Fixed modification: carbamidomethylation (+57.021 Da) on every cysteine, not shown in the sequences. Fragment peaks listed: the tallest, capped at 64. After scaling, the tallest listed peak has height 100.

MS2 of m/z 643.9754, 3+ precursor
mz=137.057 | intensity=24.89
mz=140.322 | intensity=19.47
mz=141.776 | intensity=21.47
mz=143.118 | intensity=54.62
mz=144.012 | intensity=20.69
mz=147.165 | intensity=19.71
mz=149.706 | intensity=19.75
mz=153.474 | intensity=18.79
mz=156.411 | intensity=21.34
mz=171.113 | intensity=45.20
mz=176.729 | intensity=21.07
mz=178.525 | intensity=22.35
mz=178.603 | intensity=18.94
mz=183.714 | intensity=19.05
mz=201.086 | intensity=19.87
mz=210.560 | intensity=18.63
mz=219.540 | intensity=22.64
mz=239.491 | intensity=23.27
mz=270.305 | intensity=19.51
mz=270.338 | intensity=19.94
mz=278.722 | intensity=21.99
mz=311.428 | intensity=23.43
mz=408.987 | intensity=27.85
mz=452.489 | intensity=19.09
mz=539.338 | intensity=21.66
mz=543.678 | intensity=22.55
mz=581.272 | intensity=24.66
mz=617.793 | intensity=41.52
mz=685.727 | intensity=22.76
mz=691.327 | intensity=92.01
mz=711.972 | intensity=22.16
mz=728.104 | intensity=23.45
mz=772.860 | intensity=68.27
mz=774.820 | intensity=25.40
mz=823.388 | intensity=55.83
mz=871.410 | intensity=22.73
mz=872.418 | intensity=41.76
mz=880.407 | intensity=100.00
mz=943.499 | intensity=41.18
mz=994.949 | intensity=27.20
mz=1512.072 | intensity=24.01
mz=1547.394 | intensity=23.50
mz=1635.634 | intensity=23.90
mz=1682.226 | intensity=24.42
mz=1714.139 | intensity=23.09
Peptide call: AVNTYFVEK(+100.02)EHAEHR 0.40
Precursor neutral mass: 1928.904 Da
Fragment matches: 617.793: y9++, 691.327: y10++, 772.860: y11++, 823.388: y12++, 880.407: y13++, 171.113: b2+, 871.410: y13-H2O++, 143.118: a2+

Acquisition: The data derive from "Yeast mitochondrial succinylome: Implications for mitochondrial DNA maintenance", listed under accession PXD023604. Organism: Saccharomyces cerevisiae. Sample conditions: material: mitochondria (mitoplasts); genotype: wild type; extract: anti-succinyllysine enrichment. Proteolysis: trypsin. Instrument = LTQ Orbitrap Elite; fragmentation = HCD.